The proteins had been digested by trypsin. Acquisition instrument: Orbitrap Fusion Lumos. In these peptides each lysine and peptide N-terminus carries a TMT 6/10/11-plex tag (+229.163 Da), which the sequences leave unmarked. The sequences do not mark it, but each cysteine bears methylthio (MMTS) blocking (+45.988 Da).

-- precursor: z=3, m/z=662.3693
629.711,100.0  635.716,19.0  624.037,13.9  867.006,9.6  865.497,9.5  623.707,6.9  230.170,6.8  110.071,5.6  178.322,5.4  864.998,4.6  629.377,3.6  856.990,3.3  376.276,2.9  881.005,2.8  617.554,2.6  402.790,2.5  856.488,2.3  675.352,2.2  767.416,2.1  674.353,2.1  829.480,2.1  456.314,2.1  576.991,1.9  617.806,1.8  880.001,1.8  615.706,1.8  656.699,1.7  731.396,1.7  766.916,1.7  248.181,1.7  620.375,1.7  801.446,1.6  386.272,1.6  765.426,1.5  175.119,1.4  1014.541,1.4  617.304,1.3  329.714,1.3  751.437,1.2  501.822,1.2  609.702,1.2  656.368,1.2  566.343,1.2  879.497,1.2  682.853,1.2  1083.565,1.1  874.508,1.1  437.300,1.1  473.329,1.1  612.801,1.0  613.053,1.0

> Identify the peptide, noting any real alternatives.
RQLEEES[+79.9663]KAK [fairly confident, 90%]

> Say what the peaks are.
376.276 = y1+, 402.790 = y3++, 386.272 = b1+, 1014.541 = b6+, 437.300 = y4-H3PO4++, 501.822 = y5-H3PO4++, 566.343 = y6-H3PO4++, 751.437 = y9-H3PO4++, 1083.565 = b7-H3PO4+, 629.711 = prec-H3PO4+++, 656.368 = prec-H2O+++, 656.699 = prec-NH3+++, 230.170 = cleaved tag